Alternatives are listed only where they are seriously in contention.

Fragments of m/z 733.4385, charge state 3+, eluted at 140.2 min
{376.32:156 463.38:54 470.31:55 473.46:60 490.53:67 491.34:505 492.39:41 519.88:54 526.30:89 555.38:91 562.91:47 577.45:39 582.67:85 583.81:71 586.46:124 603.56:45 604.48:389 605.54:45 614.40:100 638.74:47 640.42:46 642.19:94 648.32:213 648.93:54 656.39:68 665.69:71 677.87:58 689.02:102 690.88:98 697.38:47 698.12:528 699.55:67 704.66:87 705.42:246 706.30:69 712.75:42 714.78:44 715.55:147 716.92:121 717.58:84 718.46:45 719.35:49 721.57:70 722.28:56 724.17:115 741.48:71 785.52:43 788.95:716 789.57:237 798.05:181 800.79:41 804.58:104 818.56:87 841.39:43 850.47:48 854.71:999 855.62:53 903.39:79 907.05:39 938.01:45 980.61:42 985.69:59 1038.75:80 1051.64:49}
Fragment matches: 376.32 = y1; 491.34 = y2; 492.39 = y2 M+1; 519.88 = b8²⁺; 586.46 = y3-H2O or a4; 604.48 = y3; 605.54 = y3 M+1; 614.40 = b4; 648.32 = b10²⁺; 689.02 = b11-H2O²⁺; 698.12 = b11²⁺; 699.55 = y4-H2O; 717.58 = y4; 718.46 = y4 M+1; 741.48 = b12²⁺; 788.95 = b13-H2O²⁺; 798.05 = b13²⁺; 804.58 = y5; 854.71 = b14²⁺; 1038.75 = b8
Rank 1: [+229.1629]-IASLPVEVQEVSLLDK[+229.1629]
Match confidence: high, 99%
Modifications: a TMT 6/10/11-plex tag on the N-terminus and a TMT 6/10/11-plex tag on K16
Formula: C94[13C]8H174N20[15N]2O30
Calculated mass: 2197.2975 Da
Error: -1.8 ppm
Cleavages seen: 8 of 15
Protein: Regulation of nuclear pre-mRNA domain-containing protein 1A (RPRD1A, Q96P16)
Location: 187-202
Species: Homo sapiens
Order not shown by the fragments: I1-L4, P5-V8, Q9-E10

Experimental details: The sample was prepared from Homo sapiens. Protein cleavage by trypsin. Spectra were recorded on Orbitrap Fusion Lumos using CID fragmentation. Fragment tolerance: 0.5 m/z.